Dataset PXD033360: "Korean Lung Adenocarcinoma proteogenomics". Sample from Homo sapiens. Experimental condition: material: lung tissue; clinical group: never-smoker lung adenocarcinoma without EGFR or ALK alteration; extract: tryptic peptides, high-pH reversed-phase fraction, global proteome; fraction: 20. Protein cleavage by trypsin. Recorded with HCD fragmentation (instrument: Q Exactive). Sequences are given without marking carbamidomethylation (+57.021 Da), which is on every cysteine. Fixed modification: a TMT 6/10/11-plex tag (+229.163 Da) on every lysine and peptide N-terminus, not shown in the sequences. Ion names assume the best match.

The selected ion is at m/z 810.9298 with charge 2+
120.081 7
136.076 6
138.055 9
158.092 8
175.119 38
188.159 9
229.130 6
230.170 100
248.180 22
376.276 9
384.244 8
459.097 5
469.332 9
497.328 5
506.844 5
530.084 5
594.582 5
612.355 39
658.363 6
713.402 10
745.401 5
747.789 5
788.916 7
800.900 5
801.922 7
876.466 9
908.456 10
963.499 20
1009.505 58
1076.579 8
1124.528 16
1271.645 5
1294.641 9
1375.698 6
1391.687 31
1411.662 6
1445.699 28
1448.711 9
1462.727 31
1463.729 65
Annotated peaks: Imm-Y = 136.076 | y1-NH3 = 158.092 | y1 = 175.119 | y2-NH3 = 229.130 | intact tag = 230.170 | b2 = 384.244 | a3 = 469.332 | b3 = 497.328 | b4 = 612.355 | y8 = 658.363 | b5 = 713.402 | y9 = 745.401 | precursor-H2O^2 = 801.922 | b6 = 876.466 | y10 = 908.456 | b7 = 963.499 | y11 = 1009.505 | b8 = 1076.579 | y12 = 1124.528 | y14 = 1294.641 | b13 = 1375.698
Likeliest peptide: PGLDTYSLGGGGAAR (prob. 99%)
PTMs: only the fixed ones
Molecular formula: C67[13C]4H114N19[15N]O23
Calculated mass: 1619.8470 Da
Matched intensity: 59%
Bond coverage: 10 of 14
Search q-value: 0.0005